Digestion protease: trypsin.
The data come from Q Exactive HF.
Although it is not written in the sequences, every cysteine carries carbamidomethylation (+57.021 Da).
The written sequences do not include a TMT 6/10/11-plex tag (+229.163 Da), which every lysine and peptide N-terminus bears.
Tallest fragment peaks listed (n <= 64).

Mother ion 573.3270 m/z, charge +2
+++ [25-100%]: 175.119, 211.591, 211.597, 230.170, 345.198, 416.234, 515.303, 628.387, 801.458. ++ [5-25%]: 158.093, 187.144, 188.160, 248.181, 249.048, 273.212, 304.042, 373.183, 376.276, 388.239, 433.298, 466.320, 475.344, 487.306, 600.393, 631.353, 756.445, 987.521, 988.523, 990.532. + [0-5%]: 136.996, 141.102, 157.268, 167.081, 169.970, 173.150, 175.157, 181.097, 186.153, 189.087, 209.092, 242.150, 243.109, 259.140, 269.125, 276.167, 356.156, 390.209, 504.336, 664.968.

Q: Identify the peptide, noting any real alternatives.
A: DAVIQNTR
Match confidence: confident

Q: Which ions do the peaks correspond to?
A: 515.30 [b_3], 230.17 [intact tag], 416.23 [b_2], 175.12 [y_1], 801.46 [y_7], 345.20 [b_1], 628.39 [b_4], 158.09 [y_1-NH3], 756.45 [b_5], 373.18 [y_3-NH3], 487.31 [a_3], 388.24 [a_2], 631.35 [y_5], 600.39 [a_4], 276.17 [y_2], 390.21 [y_3], 259.14 [y_2-NH3], 243.11 [int(QN)], 242.15 [int(IQ)]

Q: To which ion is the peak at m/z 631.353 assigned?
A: The annotation at m/z 631.353 is y_5, which stands for the last 5 residues (IQNTR), charge 1+.

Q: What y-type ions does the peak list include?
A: y1, y2, y3, y5 and y7.